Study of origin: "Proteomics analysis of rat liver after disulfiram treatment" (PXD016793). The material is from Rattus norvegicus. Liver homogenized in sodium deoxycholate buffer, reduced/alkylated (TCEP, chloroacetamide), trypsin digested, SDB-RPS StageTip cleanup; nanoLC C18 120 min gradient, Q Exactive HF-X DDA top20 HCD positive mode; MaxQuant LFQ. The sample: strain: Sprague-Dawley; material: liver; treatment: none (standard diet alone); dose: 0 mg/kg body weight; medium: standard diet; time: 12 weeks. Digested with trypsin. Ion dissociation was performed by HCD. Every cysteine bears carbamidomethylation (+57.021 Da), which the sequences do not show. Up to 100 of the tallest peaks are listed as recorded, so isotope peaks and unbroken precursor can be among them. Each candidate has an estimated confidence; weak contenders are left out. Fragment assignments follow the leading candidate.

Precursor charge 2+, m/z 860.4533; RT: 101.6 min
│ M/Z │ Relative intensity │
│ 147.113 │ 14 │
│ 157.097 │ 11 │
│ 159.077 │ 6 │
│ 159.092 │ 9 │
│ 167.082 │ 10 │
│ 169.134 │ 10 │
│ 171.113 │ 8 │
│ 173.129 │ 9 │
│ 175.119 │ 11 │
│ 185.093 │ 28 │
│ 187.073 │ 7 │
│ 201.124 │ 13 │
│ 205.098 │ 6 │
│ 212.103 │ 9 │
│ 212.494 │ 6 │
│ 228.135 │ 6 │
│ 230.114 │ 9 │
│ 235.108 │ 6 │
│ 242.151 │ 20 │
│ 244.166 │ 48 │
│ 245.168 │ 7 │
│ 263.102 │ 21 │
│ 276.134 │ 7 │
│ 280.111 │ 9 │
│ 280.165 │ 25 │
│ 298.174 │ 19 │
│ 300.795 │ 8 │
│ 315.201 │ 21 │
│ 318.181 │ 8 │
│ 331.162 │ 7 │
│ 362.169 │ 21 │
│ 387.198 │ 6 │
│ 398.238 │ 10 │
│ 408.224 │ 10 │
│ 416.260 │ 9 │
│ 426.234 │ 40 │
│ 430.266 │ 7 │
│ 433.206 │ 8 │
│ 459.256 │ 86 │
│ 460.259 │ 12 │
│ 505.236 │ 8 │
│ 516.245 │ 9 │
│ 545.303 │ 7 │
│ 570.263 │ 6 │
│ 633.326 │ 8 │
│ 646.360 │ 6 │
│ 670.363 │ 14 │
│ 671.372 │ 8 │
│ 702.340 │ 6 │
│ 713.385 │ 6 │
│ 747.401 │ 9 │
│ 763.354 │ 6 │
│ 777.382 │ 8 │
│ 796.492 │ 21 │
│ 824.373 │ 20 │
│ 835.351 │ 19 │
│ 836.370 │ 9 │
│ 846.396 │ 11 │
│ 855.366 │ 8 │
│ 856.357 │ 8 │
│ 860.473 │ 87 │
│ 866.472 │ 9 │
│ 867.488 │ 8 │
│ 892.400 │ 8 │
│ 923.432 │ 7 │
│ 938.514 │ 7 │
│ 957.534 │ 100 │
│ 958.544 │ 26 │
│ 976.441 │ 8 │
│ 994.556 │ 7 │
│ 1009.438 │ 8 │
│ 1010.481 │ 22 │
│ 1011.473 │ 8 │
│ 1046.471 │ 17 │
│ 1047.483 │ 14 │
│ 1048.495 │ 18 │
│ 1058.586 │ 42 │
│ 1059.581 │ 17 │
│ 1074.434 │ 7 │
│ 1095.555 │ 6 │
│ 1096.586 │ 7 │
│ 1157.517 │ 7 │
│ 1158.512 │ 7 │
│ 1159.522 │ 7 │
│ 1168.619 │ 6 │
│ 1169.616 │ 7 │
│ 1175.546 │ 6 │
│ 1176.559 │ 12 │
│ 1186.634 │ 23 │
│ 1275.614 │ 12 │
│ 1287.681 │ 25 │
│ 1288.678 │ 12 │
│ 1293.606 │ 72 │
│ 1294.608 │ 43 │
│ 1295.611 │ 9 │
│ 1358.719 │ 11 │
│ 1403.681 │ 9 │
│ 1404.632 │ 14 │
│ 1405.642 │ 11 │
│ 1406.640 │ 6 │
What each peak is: 175.12: y1+ +R; 416.26: y3+ +QL; 545.30: y4+ +E; 646.36: y5+ +T; 747.40: y6+ +T; 957.53: y8+ +PL; 1058.59: y9+ +T; 1186.63: y10+ +Q; 1287.68: y11+ +T; 1358.72: y12+ +A; 263.10: b2+ +FD; 362.17: b3+ +V; 433.21: b4+ +A; 763.35: b7+ +TQT; 1168.62: y10-H2O+; 1169.62: y10-NH3+; 516.25: b5-H2O+; 235.11: a2+; 331.16: int(TQT); 958.54: y8+ isotope; 1059.58: y9+ isotope; 1288.68: y11+ isotope
Top hit: FDVATQTPLTTEQLR
P(correct): 99%
Chemical formula: C75H122N20O26
Cleavages seen: 11 of 14
Source protein: Alanine--tRNA ligase, mitochondrial (Aars2, D3ZX08)
Location: 664-678
Order not fixed by the main ion series: F1-D2, P8-L9, Q13-L14